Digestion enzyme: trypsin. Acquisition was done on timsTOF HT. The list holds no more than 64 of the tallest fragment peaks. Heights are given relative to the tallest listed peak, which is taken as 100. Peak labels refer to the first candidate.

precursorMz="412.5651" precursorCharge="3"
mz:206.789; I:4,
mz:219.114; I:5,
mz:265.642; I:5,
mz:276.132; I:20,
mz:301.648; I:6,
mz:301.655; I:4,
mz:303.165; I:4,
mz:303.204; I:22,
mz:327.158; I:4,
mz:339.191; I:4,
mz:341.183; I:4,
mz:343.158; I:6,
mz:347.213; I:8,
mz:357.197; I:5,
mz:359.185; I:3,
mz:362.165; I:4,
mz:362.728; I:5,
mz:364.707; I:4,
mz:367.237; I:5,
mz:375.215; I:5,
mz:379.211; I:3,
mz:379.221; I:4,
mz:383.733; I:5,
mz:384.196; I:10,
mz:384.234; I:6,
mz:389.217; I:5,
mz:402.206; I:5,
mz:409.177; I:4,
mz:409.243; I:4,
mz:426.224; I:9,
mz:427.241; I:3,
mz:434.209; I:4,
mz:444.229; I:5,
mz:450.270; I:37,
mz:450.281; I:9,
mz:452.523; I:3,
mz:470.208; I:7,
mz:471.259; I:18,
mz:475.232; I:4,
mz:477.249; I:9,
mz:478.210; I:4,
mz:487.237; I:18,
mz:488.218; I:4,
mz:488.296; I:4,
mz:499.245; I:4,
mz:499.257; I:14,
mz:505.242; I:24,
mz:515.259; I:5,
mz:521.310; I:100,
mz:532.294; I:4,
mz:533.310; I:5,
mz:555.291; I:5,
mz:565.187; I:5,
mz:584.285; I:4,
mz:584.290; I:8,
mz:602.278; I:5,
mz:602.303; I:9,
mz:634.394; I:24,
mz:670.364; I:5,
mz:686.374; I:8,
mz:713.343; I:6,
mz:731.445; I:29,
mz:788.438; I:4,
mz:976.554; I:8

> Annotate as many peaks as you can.
303.204 (y3 +GVK), 450.270 (y4 +F), 521.310 (y5 +A), 634.394 (y6 +I), 731.445 (y7 +P), 976.554 (y10 +SAS), 505.242 (b5), 602.303 (b6 +P), 301.655 (b6^2), 487.237 (b5-H2O), 488.218 (b5-NH3), 584.285 (b6-H2O), 477.249 (a5), 219.114 (internal AF), 389.217 (internal IAFG)

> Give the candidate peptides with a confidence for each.
MKSASPIAFGVK
Reliability: 99%
Runners-up: n/a